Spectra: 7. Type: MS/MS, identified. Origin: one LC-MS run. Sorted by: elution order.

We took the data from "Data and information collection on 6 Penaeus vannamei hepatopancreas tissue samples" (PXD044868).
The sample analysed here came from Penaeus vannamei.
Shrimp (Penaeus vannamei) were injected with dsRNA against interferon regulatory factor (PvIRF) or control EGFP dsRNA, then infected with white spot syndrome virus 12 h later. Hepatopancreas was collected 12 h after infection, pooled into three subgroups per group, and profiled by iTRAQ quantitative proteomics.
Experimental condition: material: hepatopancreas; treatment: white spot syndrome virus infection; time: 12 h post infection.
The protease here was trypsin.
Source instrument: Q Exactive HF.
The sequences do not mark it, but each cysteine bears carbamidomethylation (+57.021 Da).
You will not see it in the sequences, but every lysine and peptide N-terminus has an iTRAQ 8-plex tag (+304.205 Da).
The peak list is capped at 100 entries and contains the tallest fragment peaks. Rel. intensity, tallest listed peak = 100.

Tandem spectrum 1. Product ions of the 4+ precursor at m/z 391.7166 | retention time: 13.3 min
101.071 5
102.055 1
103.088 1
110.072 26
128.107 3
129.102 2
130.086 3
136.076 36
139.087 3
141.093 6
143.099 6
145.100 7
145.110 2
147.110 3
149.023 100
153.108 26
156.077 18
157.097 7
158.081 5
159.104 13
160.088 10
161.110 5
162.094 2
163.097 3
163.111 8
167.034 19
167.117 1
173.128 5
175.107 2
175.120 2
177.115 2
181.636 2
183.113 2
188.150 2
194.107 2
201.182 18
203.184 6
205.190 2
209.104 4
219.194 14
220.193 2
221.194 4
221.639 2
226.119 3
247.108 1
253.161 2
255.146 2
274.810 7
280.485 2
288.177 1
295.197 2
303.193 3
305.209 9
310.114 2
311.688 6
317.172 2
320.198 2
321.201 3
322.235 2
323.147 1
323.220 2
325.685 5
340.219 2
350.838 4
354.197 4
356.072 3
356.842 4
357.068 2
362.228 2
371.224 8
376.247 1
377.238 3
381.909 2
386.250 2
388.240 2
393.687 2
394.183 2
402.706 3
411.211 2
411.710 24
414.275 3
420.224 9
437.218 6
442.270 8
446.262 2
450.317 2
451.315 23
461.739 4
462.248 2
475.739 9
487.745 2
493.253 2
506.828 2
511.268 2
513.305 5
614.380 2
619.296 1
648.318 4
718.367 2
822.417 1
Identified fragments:
| m/z | ion |
|---|---|
| 136.076 | Y immonium |
| 110.072 | H immonium |
| 411.710 | b5++ |
| 451.315 | y1 |
| 475.739 | b6++ |
| 442.270 | b1 |
| 274.810 | b5+++ |
| 513.305 | b2 |
| 325.685 | b3++ |
| 101.071 | Q immonium |
| 354.197 | b4++ |
| 414.275 | a1 |
| 402.706 | b5-H2O++ |
| 310.114 | int HGD |
| 221.639 | b1++ |
| 614.380 | y2 |
| 822.417 | b5 |
Top candidate: HAHGDQYK - near certain
Explained intensity: 27%

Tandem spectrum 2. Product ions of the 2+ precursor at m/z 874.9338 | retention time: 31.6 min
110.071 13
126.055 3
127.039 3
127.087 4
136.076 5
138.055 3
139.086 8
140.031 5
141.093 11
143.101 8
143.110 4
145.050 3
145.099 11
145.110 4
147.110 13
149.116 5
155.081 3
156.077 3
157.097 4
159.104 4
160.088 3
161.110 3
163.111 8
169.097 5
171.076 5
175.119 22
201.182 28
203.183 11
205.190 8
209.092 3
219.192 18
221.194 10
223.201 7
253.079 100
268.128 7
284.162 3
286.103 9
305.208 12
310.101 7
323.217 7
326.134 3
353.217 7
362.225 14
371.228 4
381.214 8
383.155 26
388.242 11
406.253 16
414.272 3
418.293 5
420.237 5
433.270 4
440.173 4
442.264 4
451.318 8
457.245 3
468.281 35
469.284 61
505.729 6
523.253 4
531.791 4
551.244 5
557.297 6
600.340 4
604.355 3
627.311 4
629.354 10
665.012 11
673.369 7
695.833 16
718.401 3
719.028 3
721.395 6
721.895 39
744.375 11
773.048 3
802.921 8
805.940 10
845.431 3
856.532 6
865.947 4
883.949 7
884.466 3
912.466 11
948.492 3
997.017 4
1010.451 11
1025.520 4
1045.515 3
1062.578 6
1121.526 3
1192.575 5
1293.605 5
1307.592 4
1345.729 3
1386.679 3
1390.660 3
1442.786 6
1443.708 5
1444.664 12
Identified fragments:
| m/z | ion |
|---|---|
| 175.119 | y1 |
| 110.071 | H immonium |
| 744.375 | y6 |
| 629.354 | y5 |
| 557.297 | b2 |
| 1192.575 | y10 |
| 600.340 | a3 |
| 1307.592 | y11 |
| 442.264 | b1 |
| 865.947 | prec-H2O++ |
| 1121.526 | y9 |
| 414.272 | a1 |
| 845.431 | y7 |
Top candidate: HDAFETDFAVHR - very likely
Explained intensity: 10%

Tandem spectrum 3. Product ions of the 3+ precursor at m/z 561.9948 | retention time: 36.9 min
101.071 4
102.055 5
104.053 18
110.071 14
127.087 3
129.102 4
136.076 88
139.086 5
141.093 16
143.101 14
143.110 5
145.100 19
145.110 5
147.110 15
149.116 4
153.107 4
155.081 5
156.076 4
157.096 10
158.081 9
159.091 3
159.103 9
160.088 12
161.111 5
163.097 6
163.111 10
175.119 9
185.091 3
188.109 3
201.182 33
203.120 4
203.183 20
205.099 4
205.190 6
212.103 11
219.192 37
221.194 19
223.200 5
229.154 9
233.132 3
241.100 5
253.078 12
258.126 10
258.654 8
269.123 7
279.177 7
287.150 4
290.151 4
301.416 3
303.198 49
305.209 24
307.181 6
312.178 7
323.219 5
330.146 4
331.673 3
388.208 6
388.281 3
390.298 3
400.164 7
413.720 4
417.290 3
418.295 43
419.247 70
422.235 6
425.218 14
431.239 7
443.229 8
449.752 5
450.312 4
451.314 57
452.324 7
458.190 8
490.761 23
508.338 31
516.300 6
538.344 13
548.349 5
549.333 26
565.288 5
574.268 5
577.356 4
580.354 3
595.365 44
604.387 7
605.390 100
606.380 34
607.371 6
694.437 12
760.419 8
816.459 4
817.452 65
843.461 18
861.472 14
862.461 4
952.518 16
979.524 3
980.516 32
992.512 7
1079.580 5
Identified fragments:
| m/z | ion |
|---|---|
| 605.390 | y3 |
| 136.076 | Y immonium |
| 817.452 | b5 |
| 451.314 | y1 |
| 303.198 | y3++ |
| 418.295 | b1 |
| 980.516 | b6 |
| 508.338 | y2 |
| 549.333 | b2 |
| 305.209 | cleaved tag |
| 104.053 | M immonium |
| 952.518 | a6 |
| 269.123 | int GPN |
| 400.164 | int MGPN |
| 1079.580 | b7 |
| 390.298 | a1 |
Top candidate: IMGPNYVPGK - near certain
Explained intensity: 42%

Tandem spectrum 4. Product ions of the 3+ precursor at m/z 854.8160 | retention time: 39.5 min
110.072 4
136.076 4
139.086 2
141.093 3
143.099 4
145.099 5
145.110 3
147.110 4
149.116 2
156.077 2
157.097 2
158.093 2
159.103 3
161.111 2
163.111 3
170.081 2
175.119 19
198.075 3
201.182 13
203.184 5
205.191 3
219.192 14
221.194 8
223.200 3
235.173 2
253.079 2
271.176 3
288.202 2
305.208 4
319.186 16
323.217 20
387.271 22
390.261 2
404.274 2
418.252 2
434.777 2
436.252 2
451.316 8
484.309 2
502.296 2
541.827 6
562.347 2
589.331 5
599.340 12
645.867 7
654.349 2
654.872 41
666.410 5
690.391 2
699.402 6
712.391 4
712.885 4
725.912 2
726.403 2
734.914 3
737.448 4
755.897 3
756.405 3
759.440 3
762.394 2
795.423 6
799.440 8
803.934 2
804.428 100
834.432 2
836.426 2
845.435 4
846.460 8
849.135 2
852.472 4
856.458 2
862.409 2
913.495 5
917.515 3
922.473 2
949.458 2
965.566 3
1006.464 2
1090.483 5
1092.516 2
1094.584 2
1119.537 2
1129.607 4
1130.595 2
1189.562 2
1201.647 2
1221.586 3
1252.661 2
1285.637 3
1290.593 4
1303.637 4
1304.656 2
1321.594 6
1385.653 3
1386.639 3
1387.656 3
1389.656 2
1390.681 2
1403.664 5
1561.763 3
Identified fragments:
| m/z | ion |
|---|---|
| 599.340 | b5++ |
| 451.316 | y1 |
| 799.440 | b9++ |
| 541.827 | b4++ |
| 699.402 | b7++ |
| 913.495 | b11++ |
| 666.410 | y3 |
| 852.472 | y5 |
| 737.448 | y4 |
| 734.914 | b8++ |
| 965.566 | y6 |
| 436.252 | b1 |
| 1252.661 | y9 |
| 690.391 | b7-H2O++ |
| 434.777 | b2++ |
| 1094.584 | y7 |
| 484.309 | b3++ |
| 725.912 | b8-H2O++ |
| 562.347 | y2-NH3 |
| 726.403 | b8-NH3++ |
| 849.135 | prec-NH3+++ |
Top candidate: MKVDDLSAELDASQK - very likely
Explained intensity: 15%

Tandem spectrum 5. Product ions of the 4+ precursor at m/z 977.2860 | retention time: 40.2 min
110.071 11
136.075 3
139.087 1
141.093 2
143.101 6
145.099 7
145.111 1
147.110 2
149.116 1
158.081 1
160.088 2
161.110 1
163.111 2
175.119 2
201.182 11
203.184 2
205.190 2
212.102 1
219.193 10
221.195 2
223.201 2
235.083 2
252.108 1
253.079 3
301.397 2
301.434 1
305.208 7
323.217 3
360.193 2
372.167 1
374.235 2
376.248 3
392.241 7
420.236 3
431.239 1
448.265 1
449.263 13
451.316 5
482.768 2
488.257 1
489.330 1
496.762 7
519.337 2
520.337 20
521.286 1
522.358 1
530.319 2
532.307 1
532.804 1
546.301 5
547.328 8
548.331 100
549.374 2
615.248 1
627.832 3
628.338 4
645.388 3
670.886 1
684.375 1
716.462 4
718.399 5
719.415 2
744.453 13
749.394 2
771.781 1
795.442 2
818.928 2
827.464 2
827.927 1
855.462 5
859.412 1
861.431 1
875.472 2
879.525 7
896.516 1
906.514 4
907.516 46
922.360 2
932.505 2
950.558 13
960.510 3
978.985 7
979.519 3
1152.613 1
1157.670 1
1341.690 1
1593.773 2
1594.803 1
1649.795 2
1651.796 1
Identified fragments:
| m/z | ion |
|---|---|
| 110.071 | H immonium |
| 496.762 | b6++ |
| 718.399 | b4 |
| 546.301 | b7++ |
| 855.462 | b5 |
| 451.316 | y1 |
| 628.338 | b8++ 13C |
| 136.075 | Y immonium |
| 376.248 | b1 |
| 627.832 | b8++ |
| 818.928 | b12-H2O++ |
| 1593.773 | y12 |
| 875.472 | b13-H2O++ |
| 795.442 | y4 |
| 932.505 | b14-NH3++ |
| 827.464 | a5 |
| 771.781 | b15+++ |
| 1152.613 | y8 |
| 827.927 | b12++ |
| 684.375 | b9++ |
| 488.257 | b6-NH3++ |
| 489.330 | b2 |
Top candidate: ALNDHHVYLEGTLLKPNMVTAGQSCPK - very likely
Explained intensity: 15%

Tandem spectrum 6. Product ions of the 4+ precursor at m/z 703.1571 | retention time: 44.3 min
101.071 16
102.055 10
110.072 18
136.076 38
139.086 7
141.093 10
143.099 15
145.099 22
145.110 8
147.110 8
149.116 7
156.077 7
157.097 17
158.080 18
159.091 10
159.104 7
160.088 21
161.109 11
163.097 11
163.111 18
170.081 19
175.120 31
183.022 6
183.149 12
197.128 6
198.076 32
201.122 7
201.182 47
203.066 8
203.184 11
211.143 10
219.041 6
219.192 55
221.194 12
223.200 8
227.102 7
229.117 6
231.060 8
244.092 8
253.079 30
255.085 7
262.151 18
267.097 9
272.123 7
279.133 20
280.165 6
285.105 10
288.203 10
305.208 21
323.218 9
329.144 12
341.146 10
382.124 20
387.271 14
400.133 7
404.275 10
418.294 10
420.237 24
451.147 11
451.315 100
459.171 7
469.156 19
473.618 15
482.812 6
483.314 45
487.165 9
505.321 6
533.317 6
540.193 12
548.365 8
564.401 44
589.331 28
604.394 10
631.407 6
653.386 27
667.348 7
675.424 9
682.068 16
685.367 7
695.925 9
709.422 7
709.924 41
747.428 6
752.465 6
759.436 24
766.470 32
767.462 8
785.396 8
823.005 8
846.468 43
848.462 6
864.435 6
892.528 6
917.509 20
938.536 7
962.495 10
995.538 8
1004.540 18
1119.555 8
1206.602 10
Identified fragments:
| m/z | ion |
|---|---|
| 451.315 | y1 |
| 483.314 | b3++ |
| 564.401 | y2 |
| 709.924 | b7++ |
| 766.470 | b8++ |
| 653.386 | b6++ |
| 420.237 | b1 |
| 101.071 | Q immonium |
| 102.055 | E immonium |
| 341.146 | int PEN |
| 675.424 | y3-NH3 |
| 995.538 | b12++ |
| 823.005 | b9++ |
| 459.171 | int LDDD |
| 533.317 | b2 |
| 505.321 | a2 |
Top candidate: DLKPENLLLDDDQQLK - near certain
Explained intensity: 26%

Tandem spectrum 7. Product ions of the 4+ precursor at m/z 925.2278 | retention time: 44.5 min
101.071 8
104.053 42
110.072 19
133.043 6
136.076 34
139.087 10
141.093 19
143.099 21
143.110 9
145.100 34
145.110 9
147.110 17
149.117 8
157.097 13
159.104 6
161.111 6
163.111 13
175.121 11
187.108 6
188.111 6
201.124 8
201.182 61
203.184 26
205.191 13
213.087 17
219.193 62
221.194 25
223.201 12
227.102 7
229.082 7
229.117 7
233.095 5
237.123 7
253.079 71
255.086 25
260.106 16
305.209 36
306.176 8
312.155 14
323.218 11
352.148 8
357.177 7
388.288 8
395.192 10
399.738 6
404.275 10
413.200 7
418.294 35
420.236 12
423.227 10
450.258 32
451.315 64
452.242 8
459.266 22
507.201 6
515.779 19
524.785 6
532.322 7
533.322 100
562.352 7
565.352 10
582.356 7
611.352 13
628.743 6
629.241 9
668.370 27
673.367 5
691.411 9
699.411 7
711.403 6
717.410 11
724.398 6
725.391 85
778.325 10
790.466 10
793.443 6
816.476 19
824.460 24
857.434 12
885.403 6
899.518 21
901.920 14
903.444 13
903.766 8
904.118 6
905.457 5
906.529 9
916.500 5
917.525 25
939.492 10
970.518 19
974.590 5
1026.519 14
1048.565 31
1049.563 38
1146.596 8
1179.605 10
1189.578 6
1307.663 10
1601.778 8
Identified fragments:
| m/z | ion |
|---|---|
| 533.322 | b2 |
| 725.391 | y4 |
| 451.315 | y1 |
| 104.053 | M immonium |
| 1049.563 | b7 13C |
| 418.294 | b1 |
| 136.076 | Y immonium |
| 1048.565 | b7 |
| 668.370 | y3 |
| 917.525 | b6 |
| 824.460 | y5 |
| 899.518 | b6-H2O |
| 816.476 | b5 |
| 1026.519 | y7 |
| 312.155 | int PDV |
| 611.352 | y2 |
| 717.410 | b4 |
| 939.492 | y6 |
| 1179.605 | b8 |
| 790.466 | int VEEK |
| 1307.663 | b9 |
| 101.071 | Q immonium |
| 352.148 | int TYS |
| 306.176 | y2++ |
| 1601.778 | y12 |
| 1146.596 | y15++ |
| 357.177 | int QVE |
| 413.200 | int PDVT |
| 1189.578 | y8 |
| 133.043 | C(cam) immonium |
Top candidate: IDPSVTMMQVEEKPDVTYSDVGGCK - near certain
Explained intensity: 42%